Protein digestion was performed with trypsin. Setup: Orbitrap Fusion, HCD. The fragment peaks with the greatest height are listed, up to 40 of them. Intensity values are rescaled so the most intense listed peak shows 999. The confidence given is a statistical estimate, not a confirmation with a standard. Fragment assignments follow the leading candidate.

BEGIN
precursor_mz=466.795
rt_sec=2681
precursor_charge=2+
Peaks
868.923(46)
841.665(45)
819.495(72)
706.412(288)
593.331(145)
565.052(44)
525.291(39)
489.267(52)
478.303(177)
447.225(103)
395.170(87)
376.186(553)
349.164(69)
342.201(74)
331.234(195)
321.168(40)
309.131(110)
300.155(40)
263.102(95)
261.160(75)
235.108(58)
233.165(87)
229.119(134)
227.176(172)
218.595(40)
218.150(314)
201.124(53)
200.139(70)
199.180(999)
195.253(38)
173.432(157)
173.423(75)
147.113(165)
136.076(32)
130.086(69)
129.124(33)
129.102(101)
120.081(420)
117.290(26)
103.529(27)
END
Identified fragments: 147.113 is y1 +K, 218.150 is y2 +A, 331.234 is y3 +L, 478.303 is y4 +F, 593.331 is y5 +D, 706.412 is y6 +I, 819.495 is y7 +I, 227.176 is b2 +LI, 129.102 is y1-H2O, 130.086 is y1-NH3, 200.139 is y2-H2O, 201.124 is y2-NH3, 199.180 is a2, 229.119 is int(ID), 233.165 is int(FL-CO), 235.108 is int(DF-CO), 261.160 is int(FL), 263.102 is int(DF), 342.201 is int(IID), 376.186 is int(IDF), 447.225 is int(DFLA), 120.081 is imm(F)
Matches: {"LIIDFLAK": 0.99}
PTMs: none; Chemical formula: C46H77N9O11; Explained intensity: 82%; Bonds covered: 7 of 7; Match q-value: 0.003; Observed mass: 931.575 Da